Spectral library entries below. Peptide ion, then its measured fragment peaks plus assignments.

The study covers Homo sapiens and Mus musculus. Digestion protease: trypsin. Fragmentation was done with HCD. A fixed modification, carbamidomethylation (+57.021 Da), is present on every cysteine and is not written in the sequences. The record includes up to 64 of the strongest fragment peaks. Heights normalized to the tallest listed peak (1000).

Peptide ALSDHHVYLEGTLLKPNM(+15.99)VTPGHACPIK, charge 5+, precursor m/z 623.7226
<pre>
1032.461 -> 197
1031.418 -> 310
1005.495 -> 211
980.488 -> 206 = y9
975.508 -> 146 = y18++
943.493 -> 125
923.434 -> 186 = b8
879.450 -> 995 = y8
839.945 -> 114 = y15++
809.906 -> 197
783.403 -> 261 = y14++
760.368 -> 317 = b7
759.414 -> 129
739.316 -> 152
733.623 -> 149
733.368 -> 164
731.394 -> 124 = y20+++
725.388 -> 127 = y6
719.354 -> 366 = y13++
710.370 -> 112
687.353 -> 123 = y13-CH4SO++
662.317 -> 150 = b12++
661.305 -> 265 = b6
653.320 -> 142 = b12-H2O++
650.686 -> 117 = y18+++
646.346 -> 124
617.976 -> 101
614.312 -> 204 = y11++ 13C
613.806 -> 186 = y11++
609.801 -> 191
605.798 -> 125
588.327 -> 148 = y5
583.279 -> 170 = b10++
576.260 -> 122
570.262 -> 121
517.277 -> 105 = y4
462.223 -> 343 = b8++
448.227 -> 135
440.229 -> 413 = y8++
380.694 -> 133 = b7++
366.695 -> 140
363.193 -> 109 = y6++
357.252 -> 141 = y3
251.103 -> 117
249.159 -> 149
242.151 -> 244
215.139 -> 208 = int. TL
214.119 -> 236
212.104 -> 111 = int. PN
201.123 -> 159 = int. LS
187.144 -> 390 = int. TL-CO
186.124 -> 744
185.129 -> 283 = b2
175.120 -> 115
171.113 -> 113
169.097 -> 165
157.133 -> 1000 = a2
147.113 -> 461 = y1
136.076 -> 618 = Imm-Y
130.086 -> 269 = y1-NH3
129.102 -> 737 = y1-H2O
127.087 -> 124
120.080 -> 357
110.071 -> 408 = Imm-H
</pre>
How sure: 99%

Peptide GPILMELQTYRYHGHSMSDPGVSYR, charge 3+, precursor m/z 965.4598
<pre>
1836.771 -> 79
1705.730 -> 64
1602.816 -> 67 = b13
1576.673 -> 45
1463.620 -> 64
1370.654 -> 41 = y23++
1314.609 -> 211
1314.170 -> 129
1305.599 -> 35 = y22-NH3++
1292.559 -> 70 = y12
1257.571 -> 266 = y21++
1249.050 -> 47 = y21-NH3++
1192.049 -> 202 = y20++
1183.031 -> 30 = y20-H2O++
1127.522 -> 134 = y19++
1109.511 -> 295
1109.024 -> 332 = b19++
1100.995 -> 45
1098.496 -> 125 = y10
1070.982 -> 137 = y18++
1011.453 -> 55 = y9
1007.448 -> 104 = y17++ 13C
1006.953 -> 66 = y17++
998.954 -> 33
975.433 -> 32
973.406 -> 29
960.117 -> 138
959.815 -> 124
959.447 -> 93 = parent-H2O+++
956.434 -> 39 = y16++
948.427 -> 29
946.781 -> 41
942.463 -> 54 = b16++
933.967 -> 34
933.438 -> 37
914.429 -> 28
901.496 -> 82
900.491 -> 30
898.946 -> 73 = b15++
885.452 -> 43
884.945 -> 33
880.418 -> 47 = y8
876.743 -> 111 = y22+++ 13C
876.411 -> 57 = y22+++
874.899 -> 39 = y15++
830.422 -> 46 = b14++
793.401 -> 31 = b13-NH3++
788.403 -> 36
678.357 -> 1000 = y6
678.207 -> 35
641.329 -> 65 = b6
618.280 -> 51 = y11++
484.296 -> 33
381.250 -> 74 = b4
353.255 -> 84 = a4
268.165 -> 228 = b3
240.172 -> 76 = a3
230.151 -> 28
183.150 -> 55
175.119 -> 71 = y1
155.081 -> 242 = b2
129.102 -> 198
127.086 -> 111 = a2
110.071 -> 56 = Imm-H
</pre>
How sure: 99%